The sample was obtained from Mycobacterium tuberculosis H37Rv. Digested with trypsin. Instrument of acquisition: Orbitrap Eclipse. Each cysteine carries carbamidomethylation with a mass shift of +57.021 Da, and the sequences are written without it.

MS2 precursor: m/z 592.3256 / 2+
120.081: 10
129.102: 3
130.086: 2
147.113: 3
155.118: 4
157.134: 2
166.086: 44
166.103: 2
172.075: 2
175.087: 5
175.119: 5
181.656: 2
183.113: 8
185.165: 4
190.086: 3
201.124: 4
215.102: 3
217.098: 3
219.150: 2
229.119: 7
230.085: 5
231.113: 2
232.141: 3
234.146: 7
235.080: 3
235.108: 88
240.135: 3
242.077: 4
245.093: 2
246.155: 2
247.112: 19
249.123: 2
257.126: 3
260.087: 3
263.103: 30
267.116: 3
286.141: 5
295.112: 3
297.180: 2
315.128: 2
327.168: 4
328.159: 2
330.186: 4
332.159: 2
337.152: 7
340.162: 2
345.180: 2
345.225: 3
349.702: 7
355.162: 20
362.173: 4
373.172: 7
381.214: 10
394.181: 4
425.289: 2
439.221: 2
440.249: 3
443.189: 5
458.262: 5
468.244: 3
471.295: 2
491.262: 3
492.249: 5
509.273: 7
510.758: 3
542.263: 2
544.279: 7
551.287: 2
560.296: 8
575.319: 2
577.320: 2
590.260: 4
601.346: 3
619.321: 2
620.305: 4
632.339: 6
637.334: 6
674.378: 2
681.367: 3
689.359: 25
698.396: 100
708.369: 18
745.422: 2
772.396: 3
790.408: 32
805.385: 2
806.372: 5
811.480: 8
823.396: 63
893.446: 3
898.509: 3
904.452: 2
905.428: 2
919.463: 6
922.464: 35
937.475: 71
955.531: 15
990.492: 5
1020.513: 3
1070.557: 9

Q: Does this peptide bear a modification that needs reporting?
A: No.

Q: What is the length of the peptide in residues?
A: Peptide length = 11 residues.

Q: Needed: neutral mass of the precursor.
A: 1182.637 Da, obtained as 2 × (m/z − 1.00728).

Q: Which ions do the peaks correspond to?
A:
mz,ion
175.119,y(1)
201.124,a(2)
229.119,b(2)
242.077,internal DGS-H2O
246.155,y(2)
260.087,internal DGS
286.141,b(3)
340.162,internal PNQ
345.180,a(4)
349.702,y(6)^2
355.162,b(4)-H2O
373.172,b(4)
468.244,b(5)-H2O
601.346,y(5)
681.367,y(6)-NH3
698.396,y(6)
811.480,y(7)
898.509,y(8)
955.531,y(9)
1070.557,y(10)

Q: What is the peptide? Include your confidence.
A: LDGSIPNQLAR
Probability: 99%
Further peaks fit a co-eluting peptide: DFVDAQQFSK [z=2] - y(1) 147.113, y(2) 234.146, b(2) 263.103, b(3) 362.173, y(3) 381.214, y(4) 509.273, y(5) 637.334, y(6) 708.369, y(7) 823.396, y(8) 922.464